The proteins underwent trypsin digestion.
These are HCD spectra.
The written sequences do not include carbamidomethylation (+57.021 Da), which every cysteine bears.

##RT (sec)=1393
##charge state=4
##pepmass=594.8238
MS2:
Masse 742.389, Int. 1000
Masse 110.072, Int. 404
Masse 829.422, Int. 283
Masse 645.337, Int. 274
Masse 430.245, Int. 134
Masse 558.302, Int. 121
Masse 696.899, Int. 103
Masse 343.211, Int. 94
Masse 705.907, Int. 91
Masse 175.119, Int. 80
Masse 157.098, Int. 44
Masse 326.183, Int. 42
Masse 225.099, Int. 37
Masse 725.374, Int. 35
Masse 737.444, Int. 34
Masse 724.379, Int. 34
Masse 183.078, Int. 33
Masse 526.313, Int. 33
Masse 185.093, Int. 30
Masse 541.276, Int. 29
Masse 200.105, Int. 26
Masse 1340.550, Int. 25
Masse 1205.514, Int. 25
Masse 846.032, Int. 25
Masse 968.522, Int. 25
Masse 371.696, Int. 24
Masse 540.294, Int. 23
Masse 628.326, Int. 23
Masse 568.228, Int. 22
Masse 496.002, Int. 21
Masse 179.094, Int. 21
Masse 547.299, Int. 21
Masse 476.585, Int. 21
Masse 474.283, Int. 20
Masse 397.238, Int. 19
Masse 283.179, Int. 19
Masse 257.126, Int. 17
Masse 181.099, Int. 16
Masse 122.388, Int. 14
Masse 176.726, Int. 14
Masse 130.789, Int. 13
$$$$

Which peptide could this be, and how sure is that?
AQGIRPRPPPAAPTHSPSQSPAR - very high, 99%

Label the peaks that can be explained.
y1 = 175.119 | y3 = 343.211 | y4 = 430.245 | y5 = 558.302 | y6 = 645.337 | y7 = 742.389 | y7++ = 371.696 | y8 = 829.422 | b2 = 200.105 | b3 = 257.126 | b5 = 526.313 | b14++ = 705.907 | y3-NH3 = 326.183 | y5-H2O = 540.294 | y5-NH3 = 541.276 | y7-H2O = 724.379 | b2-NH3 = 183.078 | b14-H2O++ = 696.899 | int. SP-CO = 157.098 | int. SP = 185.093 | int. HS = 225.099 | immonium H = 110.072

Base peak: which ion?
m/z 742.389 is assigned as y7, that is, the last 7 residues (PSQSPAR), charge 1+.

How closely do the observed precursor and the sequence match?
Referenced to the computed m/z of 594.8215, the error is +3.8 ppm.